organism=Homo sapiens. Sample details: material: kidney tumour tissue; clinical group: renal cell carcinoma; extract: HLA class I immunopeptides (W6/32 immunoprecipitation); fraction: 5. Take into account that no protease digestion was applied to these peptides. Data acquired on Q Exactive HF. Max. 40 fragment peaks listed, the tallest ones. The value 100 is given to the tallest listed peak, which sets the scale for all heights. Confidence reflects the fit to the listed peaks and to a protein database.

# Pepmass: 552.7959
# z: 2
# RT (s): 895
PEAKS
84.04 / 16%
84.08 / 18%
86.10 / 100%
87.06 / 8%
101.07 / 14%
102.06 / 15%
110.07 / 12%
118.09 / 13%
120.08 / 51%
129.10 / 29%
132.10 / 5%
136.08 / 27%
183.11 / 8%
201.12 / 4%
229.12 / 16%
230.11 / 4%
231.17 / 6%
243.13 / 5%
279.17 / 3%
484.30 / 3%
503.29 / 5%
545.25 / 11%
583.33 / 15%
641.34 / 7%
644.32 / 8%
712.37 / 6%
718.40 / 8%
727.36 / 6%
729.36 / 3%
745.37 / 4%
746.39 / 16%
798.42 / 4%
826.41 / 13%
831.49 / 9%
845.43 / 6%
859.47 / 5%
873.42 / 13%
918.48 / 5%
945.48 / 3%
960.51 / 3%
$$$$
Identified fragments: y1 +I (132.10); y2 +F (279.17); b5 (641.34); b6 +A (712.37); b7 +N (826.41); a7 (798.42); imm(E-18) (84.04); imm(L/I) (86.10); imm(N) (87.06); imm(Q) (101.07); imm(E) (102.06); imm(F) (120.08)
First choice: RQNIEANFI (0.90)
PTMs: none | Calculated mass: 1103.5724 Da | Precursor error: +4.4 ppm | Explained intensity: 48% | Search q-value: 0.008 | Protein match: Serine/threonine/tyrosine-interacting protein (STYX, Q8WUJ0) | Observed mass: 1103.577 Da